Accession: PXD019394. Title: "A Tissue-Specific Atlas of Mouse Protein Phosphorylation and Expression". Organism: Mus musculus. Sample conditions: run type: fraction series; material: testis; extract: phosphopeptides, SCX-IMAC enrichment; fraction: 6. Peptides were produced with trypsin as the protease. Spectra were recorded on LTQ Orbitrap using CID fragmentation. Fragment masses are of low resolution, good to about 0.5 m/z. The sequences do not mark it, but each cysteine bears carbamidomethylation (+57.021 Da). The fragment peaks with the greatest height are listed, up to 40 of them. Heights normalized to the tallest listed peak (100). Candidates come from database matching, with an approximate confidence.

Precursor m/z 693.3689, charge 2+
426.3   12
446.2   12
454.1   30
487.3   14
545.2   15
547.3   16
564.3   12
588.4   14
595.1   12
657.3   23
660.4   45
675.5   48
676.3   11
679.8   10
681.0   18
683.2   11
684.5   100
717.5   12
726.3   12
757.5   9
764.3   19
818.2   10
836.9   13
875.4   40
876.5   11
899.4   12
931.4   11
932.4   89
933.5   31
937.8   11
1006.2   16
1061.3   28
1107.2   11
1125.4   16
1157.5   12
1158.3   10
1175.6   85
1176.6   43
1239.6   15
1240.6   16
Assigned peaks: [(487.3, "y4"), (717.5, "y6"), (818.2, "y7"), (875.4, "y8"), (932.4, "y9"), (1061.3, "y10"), (1175.6, "y11"), (588.4, "y11^2+"), (454.1, "b4"), (899.4, "b9"), (1125.4, "b11"), (1239.6, "b12"), (1157.5, "y11-H2O"), (426.3, "a4"), (684.5, "p-H2O^2+"), (876.5, "y8 M+1"), (933.5, "y9 M+1"), (1158.3, "y11-H2O M+1"), (1176.6, "y11 M+1")]
Candidate: PINEGGTTELLNK (near certain, 99%)
Modified residues: none
Theoretical neutral mass: 1384.7198 Da
Mass error: +2.5 ppm
Share of listed intensity explained: 63%
Backbone bonds with an ion: 9 of 12
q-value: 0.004
Protein: Leucine zipper transcription factor-like protein 1 (Lztfl1, Q9JHQ5)
Location: 140-152
Species: Mus musculus
Measured neutral mass: 1384.723 Da
Residues whose order the peaks leave open: P1-I2, T8-E9